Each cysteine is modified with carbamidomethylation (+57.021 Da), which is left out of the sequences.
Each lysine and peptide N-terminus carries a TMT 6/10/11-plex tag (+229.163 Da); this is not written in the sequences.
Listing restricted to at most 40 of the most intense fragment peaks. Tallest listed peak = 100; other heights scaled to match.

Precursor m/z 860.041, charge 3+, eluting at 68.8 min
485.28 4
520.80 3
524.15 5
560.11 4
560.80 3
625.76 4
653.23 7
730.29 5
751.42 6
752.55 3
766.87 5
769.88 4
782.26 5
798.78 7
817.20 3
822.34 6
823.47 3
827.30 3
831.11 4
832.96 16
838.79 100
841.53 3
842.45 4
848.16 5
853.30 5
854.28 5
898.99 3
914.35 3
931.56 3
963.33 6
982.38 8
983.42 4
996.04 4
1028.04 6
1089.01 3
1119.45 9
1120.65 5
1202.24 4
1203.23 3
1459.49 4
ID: TQYEAM(+15.99)ASSNMHEAEEWYR (confidence 99%)
Theoretical neutral mass: 2577.1103 Da; Share of listed intensity explained: 36%; Source protein: Glial fibrillary acidic protein (GFAP, P14136); Residues: 240-258; Order taken from the database: T1-E4, M6-A7, S8-N10, W17-R19
Explained peaks: 524.15 [y3], 653.23 [y4], 782.26 [y5], 853.30 [y6], 982.38 [y7], 1119.45 [y8], 625.76 [y9++], 769.88 [y12++], 914.35 [y15++], 751.42 [b4], 822.34 [b5], 1459.49 [b11], 730.29 [b11++], 798.78 [b12++], 898.99 [b14++], 963.33 [b15++], 1028.04 [b16++], 752.55 [b4 M+1], 823.47 [b5 M+1], 983.42 [y7 M+1]

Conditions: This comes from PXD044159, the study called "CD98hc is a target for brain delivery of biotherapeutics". Biological source: Homo sapiens. enzyme=trypsin. MS2 spectra: CID, acquired on Orbitrap Fusion. Low-resolution MS/MS; allow 0.5 m/z on fragment masses.